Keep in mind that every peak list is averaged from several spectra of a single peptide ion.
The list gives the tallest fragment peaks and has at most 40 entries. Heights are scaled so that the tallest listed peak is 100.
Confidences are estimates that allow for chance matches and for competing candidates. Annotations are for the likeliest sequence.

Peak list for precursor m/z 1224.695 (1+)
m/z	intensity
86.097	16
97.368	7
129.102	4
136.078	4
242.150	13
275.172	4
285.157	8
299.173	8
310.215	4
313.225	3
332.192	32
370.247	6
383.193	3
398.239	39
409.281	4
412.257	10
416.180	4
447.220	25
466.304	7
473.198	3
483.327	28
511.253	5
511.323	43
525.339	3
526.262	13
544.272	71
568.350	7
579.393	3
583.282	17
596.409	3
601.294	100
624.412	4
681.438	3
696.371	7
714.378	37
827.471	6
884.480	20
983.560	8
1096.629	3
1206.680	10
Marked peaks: 275.172 -> y3+ +AGK, 332.192 -> y4+ +G, 447.220 -> y5+ +N(deam), 544.272 -> y6+ +P, 601.294 -> y7+ +G, 714.378 -> y8+ +I, 827.471 -> y9+ +I, 884.480 -> y10+ +G, 983.560 -> y11+ +V, 1096.629 -> y12+ +I, 242.150 -> b3+ +GAI, 398.239 -> b5+ +VG, 511.323 -> b6+ +I, 624.412 -> b7+ +I, 681.438 -> b8+ +G, 129.102 -> y1-H2O+, 370.247 -> a5+, 483.327 -> a6+, 596.409 -> a7+, 1206.680 -> parent-H2O+, 383.193 -> int IGPN(deam), 86.097 -> imm. L/I
Peptide: GAIVGIIGPN(deam)GAGK
Confidence: 99%
Chemical formula: C54H93N15O17; Theoretical neutral mass: 1223.6874 Da; Explained intensity: 80%; Bonds covered: 10 of 13; From protein: Energy-dependent translational throttle protein EttA (ettA, P0A9W3); Protein positions: 349-362

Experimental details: Taxon: Escherichia coli. Fragmentation | HCD.